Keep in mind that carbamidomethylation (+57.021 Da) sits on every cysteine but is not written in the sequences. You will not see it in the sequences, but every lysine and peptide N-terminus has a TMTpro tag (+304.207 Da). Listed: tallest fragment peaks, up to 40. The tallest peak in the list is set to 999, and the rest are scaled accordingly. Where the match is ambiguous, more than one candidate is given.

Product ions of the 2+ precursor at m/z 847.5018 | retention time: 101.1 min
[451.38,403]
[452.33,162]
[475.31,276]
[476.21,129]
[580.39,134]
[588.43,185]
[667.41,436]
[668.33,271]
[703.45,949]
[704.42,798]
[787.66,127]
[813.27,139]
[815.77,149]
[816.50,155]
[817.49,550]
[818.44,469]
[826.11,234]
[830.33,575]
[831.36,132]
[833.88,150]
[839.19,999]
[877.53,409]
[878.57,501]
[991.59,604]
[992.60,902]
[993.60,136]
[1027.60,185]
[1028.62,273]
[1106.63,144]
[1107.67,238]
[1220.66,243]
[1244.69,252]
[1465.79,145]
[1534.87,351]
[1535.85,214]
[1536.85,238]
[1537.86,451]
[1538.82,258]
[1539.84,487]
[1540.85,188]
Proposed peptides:
  GLLDNPISEK - 0.99
PTMs: only the fixed ones
Elemental formula: C63[13C]14H130N14[15N]4O23
Monoisotopic mass: 1692.9907 Da
Share of listed intensity explained: 33%
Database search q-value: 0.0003
From protein: Outer kinetochore KNL1 complex subunit KNL1 (KNL1, Q8NG31)
Protein positions: 190-199
Organism: Homo sapiens
Residues whose order the peaks leave open: G1-L2, P6-I7
Labelled peaks: y1 = 451.38 | y1 13C = 452.33 | b2 = 475.31 | y2 = 580.39 | b3 = 588.43 | y3 = 667.41 | b4 = 703.45 | b5 = 817.49 | y5 = 877.53 | y6 = 991.59 | b7 = 1027.60 | y7 = 1106.63

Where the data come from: The analysed material came from Homo sapiens. Recorded for this sample: strain: HEK293; material: streptavidin pulldown of cell lysate; extract: biotinylated proteins (BASU proximity labelling, streptavidin enrichment); mixed conditions: ZIKV sfRNA-BoxB or control RNA motif, Zika virus or mock infection. Enzymatic digestion was performed using trypsin. For these measurements the instrument was Q Exactive HF and fragmentation was done by CID. Expect fragment mass errors of up to 0.5 m/z.